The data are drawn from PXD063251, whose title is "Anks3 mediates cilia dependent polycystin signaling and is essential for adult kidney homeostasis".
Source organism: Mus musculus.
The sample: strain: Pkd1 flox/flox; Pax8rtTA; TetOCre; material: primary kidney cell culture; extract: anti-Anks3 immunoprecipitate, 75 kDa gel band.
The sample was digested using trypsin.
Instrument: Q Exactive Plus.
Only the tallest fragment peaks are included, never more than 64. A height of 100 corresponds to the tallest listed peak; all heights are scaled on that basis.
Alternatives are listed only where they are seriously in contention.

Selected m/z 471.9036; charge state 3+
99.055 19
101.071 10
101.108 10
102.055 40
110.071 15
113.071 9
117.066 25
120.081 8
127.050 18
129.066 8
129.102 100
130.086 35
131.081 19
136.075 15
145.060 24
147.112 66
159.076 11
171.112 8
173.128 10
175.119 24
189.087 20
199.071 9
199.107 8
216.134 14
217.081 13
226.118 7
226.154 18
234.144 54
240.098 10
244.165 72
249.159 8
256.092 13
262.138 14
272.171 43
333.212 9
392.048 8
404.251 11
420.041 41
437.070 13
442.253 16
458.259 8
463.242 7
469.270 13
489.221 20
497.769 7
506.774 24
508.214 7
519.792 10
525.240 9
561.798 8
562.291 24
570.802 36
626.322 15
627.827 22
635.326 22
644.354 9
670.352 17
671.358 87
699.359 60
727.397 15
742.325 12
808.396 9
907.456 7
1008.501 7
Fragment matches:
101.071 → imm(Q)
101.108 → imm(K)
102.055 → imm(E)
117.066 → a2
127.050 → b2-H2O
129.102 → y1-H2O
130.086 → y1-NH3
145.060 → b2
147.112 → y1
216.134 → y2-H2O
234.144 → y2
256.092 → b3-H2O
333.212 → y3
404.251 → y4
442.253 → y8^2
497.769 → y9-H2O^2
506.774 → y9^2
561.798 → y10-H2O^2
562.291 → y10-NH3^2
570.802 → y10^2
626.322 → y11-H2O^2
635.326 → y11^2
727.397 → y7
Call: GSEQERPPEAVSK [confident, 99%]
Molecular formula: C58H96N18O23
Precursor error: -0.4 ppm
Matched intensity: 45%
Bond coverage: 9 of 12
Source protein: Nuclear speckle splicing regulatory protein 1 (Nsrp1, Q5NCR9)
Location: 494-506
Precursor neutral mass: 1412.689 Da
Order not fixed by the main ion series: G1-S2, P7-E9